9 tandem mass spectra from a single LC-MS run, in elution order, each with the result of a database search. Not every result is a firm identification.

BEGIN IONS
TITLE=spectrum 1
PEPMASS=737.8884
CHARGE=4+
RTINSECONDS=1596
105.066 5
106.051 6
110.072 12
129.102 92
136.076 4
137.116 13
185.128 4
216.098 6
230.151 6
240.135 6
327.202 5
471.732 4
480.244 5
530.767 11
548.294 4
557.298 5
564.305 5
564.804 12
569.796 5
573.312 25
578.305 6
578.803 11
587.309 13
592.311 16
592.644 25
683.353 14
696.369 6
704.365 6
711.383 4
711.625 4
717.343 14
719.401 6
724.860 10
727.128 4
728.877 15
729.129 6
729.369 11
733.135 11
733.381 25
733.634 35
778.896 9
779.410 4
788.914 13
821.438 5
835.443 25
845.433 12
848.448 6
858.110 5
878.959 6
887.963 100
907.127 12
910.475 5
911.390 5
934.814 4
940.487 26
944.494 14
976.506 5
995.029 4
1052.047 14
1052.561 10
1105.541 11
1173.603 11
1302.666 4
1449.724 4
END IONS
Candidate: KTETQEKNTLPTKETIEQEKRSEIS picked at isotope +1 - 90%
Molecular formula: C123H211N35O48
Matched intensity: 56%
Species: Homo sapiens
Order not fixed by the main ion series: E3-E6, P11-T12, E14-I16, K20-E23
Identified fragments: 106.05 y1; 216.10 internal-NT; 230.15 b2; 327.20 internal-PTK; 471.73 b8-NH3 2+; 480.24 b8 2+; 530.77 b9 2+; 578.31 b10-H2O 2+; 578.80 b10-NH3 2+; 587.31 b10 2+; 592.31 y15 3+; 592.64 y15 3+ iso1; 717.34 b6; 719.40 y6; 724.86 y12 2+; 733.14 parent-H2O 4+; 733.38 parent-NH3 4+; 733.63 parent-NH3 4+ iso1; 788.91 y13 2+; 845.43 b7; 848.45 y7; 878.96 y15-H2O 2+; 887.96 y15 2+; 910.48 b23 3+; 940.49 y24 3+; 944.49 y16 2+; 976.51 y8; 995.03 y17 2+; 1052.05 y18 2+; 1105.54 y9; 1173.60 b10; 1302.67 y11-NH3

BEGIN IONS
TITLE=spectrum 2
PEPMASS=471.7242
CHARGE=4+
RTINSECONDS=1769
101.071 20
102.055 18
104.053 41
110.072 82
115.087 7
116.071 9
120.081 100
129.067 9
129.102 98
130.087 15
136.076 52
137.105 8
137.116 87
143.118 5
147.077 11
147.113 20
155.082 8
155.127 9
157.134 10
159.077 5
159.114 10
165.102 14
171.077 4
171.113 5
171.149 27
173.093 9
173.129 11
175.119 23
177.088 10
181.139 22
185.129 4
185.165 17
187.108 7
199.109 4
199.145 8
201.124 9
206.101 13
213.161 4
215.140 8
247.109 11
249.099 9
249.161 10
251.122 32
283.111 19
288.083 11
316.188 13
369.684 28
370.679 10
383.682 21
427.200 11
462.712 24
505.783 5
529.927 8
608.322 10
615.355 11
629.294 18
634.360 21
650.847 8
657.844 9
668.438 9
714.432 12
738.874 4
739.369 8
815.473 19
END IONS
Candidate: MFQ[Deamidated]YDSTHGKFHGTVK - 55%; anything else - 45%
Identified fragments: 104.05 M immonium; 110.07 H immonium; 120.08 F immonium; 129.10 y1-H2O; 130.09 y1-NH3; 136.08 Y immonium; 147.11 y1; 251.12 a2; 505.78 y9 2+; 738.87 y13 2+

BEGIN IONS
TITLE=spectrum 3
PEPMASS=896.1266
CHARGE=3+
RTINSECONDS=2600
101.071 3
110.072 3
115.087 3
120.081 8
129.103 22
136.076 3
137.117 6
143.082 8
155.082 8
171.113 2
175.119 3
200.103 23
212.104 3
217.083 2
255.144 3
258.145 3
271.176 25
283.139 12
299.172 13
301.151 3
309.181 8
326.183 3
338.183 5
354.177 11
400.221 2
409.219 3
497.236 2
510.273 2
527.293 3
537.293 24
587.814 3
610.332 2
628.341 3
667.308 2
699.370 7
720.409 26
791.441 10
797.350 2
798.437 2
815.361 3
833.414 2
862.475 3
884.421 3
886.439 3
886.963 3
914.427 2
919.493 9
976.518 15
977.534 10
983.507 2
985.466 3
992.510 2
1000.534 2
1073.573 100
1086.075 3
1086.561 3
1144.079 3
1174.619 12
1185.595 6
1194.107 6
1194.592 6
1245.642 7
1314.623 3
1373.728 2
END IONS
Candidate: AAGVTDGNEVAKAQQATPGGAAPTIFSR picked at isotope +1 - 85%; anything else - 15%
Molecular formula: C114H185N35O40
Matched intensity: 77%
Species: Homo sapiens
Order not fixed by the main ion series: G7-N8, K12-Q14, P23-I25, F26-S27
Identified fragments: 101.07 Q immonium; 115.09 a2; 120.08 F immonium; 143.08 b2; 155.08 internal-PG; 171.11 internal-VA; 175.12 y1; 200.10 b3; 212.10 internal-PGG; 217.08 internal-TD; 258.15 internal-GVT; 271.18 a4; 283.14 internal-PGGA; 299.17 b4; 301.15 internal-QAT; 354.18 internal-PGGAA; 400.22 b5; 409.22 y3; 497.24 b6-H2O; 537.29 y11 2+; 587.81 y12 2+; 720.41 y6; 791.44 y7; 797.35 b9-H2O; 815.36 b9; 862.48 y8; 914.43 b10; 919.49 y9; 976.52 y10; 985.47 b11; 1000.53 y20 2+; 1073.57 y11; 1086.08 y22 2+; 1174.62 y12; 1185.60 y24-NH3 2+; 1194.11 y24 2+; 1245.64 y13; 1373.73 y14

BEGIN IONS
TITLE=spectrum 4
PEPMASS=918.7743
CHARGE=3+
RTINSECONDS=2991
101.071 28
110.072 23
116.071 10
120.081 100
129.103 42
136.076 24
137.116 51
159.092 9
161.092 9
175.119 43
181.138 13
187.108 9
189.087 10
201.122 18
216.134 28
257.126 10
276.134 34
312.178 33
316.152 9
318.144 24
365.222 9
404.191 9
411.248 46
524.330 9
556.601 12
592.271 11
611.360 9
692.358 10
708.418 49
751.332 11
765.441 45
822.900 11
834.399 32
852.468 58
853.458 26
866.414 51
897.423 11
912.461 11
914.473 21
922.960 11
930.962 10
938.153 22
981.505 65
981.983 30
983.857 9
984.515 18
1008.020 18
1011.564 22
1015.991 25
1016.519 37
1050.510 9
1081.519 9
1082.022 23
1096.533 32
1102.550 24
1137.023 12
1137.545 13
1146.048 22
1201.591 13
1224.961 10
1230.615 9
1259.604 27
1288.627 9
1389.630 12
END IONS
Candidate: STFQQMWISKQEYDESGPSIVHR picked at isotope +1 - 90%
Molecular formula: C121H181N33O39S
Matched intensity: 62%
Order not fixed by the main ion series: S1-T2, F3-Q5, K10-E12
Identified fragments: 101.07 Q immonium; 110.07 H immonium; 120.08 F immonium; 136.08 Y immonium; 159.09 W immonium; 161.09 a2; 175.12 y1; 189.09 b2; 201.12 internal-IS; 216.13 internal-SK; 257.13 internal-QQ; 276.13 internal-FQ; 312.18 y2; 318.14 b3-H2O; 404.19 internal-FQQ; 411.25 y3; 524.33 y4; 592.27 b5; 611.36 y5; 708.42 y6; 765.44 y7; 822.90 y14 2+; 852.47 y8; 866.41 y15 2+; 922.96 y16 2+; 981.51 y9; 1015.99 y17 2+; 1081.52 y18 2+; 1082.02 y18 2+ iso1; 1096.53 y10; 1137.02 y19-NH3 2+; 1259.60 y11

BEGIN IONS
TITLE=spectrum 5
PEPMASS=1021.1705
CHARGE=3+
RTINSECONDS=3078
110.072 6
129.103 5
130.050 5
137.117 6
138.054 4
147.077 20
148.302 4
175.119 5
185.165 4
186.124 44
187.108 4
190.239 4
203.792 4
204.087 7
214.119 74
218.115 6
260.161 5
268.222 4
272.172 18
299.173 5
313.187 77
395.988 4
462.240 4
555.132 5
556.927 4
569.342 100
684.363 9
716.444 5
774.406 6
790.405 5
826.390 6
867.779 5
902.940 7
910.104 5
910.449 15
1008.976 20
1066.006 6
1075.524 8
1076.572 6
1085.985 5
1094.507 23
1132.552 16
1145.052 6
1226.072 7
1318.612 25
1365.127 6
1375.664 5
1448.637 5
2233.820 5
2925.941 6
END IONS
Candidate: NVVLGQYVGNPDGEGEATKGYLDDPTVPR picked at isotope +1 - 85%; anything else - 15%
Molecular formula: C133H206N36O47
Matched intensity: 66%
Species: Homo sapiens
Order not fixed by the main ion series: N1-V2, L4-Y7, P11-D12, G13-K19, Y21-D23, P25-T26
Identified fragments: 175.12 y1; 186.12 y3 2+; 214.12 b2; 272.17 y2; 299.17 internal-LGQ; 313.19 b3; 569.34 y5; 684.36 y6; 774.41 b7; 902.94 y17 2+; 1008.98 y19 2+; 1066.01 y20 2+; 1075.52 y9; 1085.99 y21-NH3 2+; 1094.51 y21 2+; 1132.55 y10

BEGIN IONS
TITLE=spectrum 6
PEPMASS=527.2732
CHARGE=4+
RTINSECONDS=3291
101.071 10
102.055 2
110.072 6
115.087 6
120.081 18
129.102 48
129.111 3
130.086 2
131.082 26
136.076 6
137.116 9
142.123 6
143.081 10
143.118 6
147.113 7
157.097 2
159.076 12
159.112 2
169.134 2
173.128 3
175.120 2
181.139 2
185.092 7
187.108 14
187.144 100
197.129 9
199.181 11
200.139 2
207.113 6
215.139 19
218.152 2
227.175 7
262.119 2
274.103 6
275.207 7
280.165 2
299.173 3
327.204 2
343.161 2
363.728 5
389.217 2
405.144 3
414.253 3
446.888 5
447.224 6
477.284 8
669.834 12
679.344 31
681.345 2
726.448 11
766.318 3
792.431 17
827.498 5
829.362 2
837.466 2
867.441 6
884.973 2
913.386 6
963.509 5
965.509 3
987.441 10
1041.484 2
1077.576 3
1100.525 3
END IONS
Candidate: TISAN[Deamidated]GDKEIGNIISDAMKK - 70%; TISANGDKEIGN[Deamidated]IISDAMKK - 20%
Positional isomers that this scan does not fully resolve.
Species: Homo sapiens
Identified fragments (first sequence): 102.06 E immonium; 129.10 y1-H2O; 130.09 y1-NH3; 147.11 y1; 187.14 a2; 197.13 b2-H2O; 215.14 b2; 274.10 internal-SAN[Deamidated]; 275.21 y2; 389.22 y3-NH3; 405.14 internal-SDAM; 477.28 y4; 679.34 y6; 792.43 y7; 867.44 y16 2+

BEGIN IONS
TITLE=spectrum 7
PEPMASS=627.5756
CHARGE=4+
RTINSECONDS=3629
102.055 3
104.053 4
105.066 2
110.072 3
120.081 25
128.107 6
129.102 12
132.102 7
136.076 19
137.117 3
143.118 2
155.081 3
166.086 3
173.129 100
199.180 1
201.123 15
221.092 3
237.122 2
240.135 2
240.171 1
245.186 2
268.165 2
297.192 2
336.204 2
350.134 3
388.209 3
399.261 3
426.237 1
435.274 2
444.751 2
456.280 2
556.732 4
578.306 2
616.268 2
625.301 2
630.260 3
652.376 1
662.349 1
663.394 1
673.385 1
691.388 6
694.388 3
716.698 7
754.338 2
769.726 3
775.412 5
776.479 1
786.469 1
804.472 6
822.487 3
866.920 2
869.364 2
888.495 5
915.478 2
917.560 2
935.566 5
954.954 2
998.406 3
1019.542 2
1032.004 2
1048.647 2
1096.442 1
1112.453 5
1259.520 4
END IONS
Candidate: SIYGEKFEDENFILKHTGPGIL - 90%
Molecular formula: C116H175N27O35
Matched intensity: 65%
Species: Homo sapiens
Order not fixed by the main ion series: S1-I2, Y3-K6, F7-F12, H16-T17, P19-G20
Identified fragments: 102.06 E immonium; 110.07 H immonium; 120.08 F immonium; 132.10 y1; 136.08 Y immonium; 155.08 internal-GP; 173.13 a2; 201.12 b2; 221.09 internal-YG; 245.19 y2; 268.17 internal-PGI; 350.13 internal-YGE; 399.26 y4; 456.28 y5; 694.39 y7; 769.73 y20 3+; 804.47 y8-H2O; 822.49 y8; 915.48 y16 2+; 917.56 y9-H2O; 935.57 y9; 1048.65 y10

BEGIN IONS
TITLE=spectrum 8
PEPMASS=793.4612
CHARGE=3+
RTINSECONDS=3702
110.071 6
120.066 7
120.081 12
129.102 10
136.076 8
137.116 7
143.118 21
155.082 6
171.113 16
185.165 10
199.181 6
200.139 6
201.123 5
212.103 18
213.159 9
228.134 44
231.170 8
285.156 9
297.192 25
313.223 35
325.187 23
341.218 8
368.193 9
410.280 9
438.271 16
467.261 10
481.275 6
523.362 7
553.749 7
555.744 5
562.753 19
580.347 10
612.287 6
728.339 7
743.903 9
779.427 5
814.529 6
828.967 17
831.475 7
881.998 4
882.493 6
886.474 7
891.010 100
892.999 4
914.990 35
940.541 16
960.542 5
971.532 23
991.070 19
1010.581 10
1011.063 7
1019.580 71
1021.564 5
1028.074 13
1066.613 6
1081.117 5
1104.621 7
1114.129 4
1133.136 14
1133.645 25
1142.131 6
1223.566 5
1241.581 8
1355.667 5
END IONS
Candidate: IGGIGTVPVGRVETGILRPGMVVT - 90%
Molecular formula: C105H184N30O30S
Matched intensity: 52%
Species: Homo sapiens
Order not fixed by the main ion series: P8-V23
Identified fragments: 120.07 y1; 143.12 a2; 155.08 internal-PG; 171.11 b2; 200.14 a3; 201.12 y2-H2O; 228.13 b3; 285.16 internal-GGIG; 313.22 a4; 341.22 b4; 481.28 b6-H2O; 580.35 b7-H2O; 882.00 y17-H2O 2+; 882.49 y17-NH3 2+; 891.01 y17 2+; 940.54 y18 2+; 991.07 y19 2+; 1010.58 y20-H2O 2+; 1011.06 y20-NH3 2+; 1019.58 y20 2+; 1104.62 y22 2+; 1133.14 y23 2+; 1133.65 y23 2+ iso1

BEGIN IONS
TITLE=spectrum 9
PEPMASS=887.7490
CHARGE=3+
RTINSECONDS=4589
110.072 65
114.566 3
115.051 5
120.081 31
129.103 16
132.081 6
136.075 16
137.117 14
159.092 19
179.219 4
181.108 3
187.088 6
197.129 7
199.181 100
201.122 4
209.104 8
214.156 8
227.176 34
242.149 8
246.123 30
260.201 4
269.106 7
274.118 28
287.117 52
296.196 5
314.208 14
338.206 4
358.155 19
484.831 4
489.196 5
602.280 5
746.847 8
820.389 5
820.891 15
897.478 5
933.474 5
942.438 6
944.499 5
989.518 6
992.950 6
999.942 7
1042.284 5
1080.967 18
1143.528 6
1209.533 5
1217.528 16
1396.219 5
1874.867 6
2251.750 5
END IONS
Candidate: LISWYDNEFGYSNRVVDLMAHM picked at isotope +1 - 90%
Molecular formula: C120H174N30O35S2
Matched intensity: 77%
Species: Homo sapiens
Order not fixed by the main ion series: Y5-E8, G10-D17, H21-M22
Identified fragments: 110.07 H immonium; 120.08 F immonium; 136.08 Y immonium; 159.09 W immonium; 181.11 internal-AH-CO; 199.18 a2; 201.12 internal-IS; 209.10 internal-AH; 227.18 b2; 246.12 internal-SW-CO; 269.11 y2-H2O; 274.12 internal-SW; 287.12 y2; 296.20 b3-H2O; 314.21 b3; 358.16 y3; 489.20 y4; 602.28 y5; 746.85 y13 2+; 820.39 y14 2+; 820.89 y14 2+ iso1; 1080.97 y18 2+; 1143.53 b19-NH3 2+; 1217.53 y20 2+

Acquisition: Organism(s): Homo sapiens. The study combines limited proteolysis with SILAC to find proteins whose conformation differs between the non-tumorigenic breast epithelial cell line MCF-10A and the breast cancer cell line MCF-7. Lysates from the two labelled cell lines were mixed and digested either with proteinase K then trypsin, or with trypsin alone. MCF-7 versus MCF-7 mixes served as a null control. Sample details: strain: MCF-7; material: cell lysate; method: SILAC, Q Exactive; silac pair: MCF-7 vs MCF-7 control. Fragmentation method: HCD.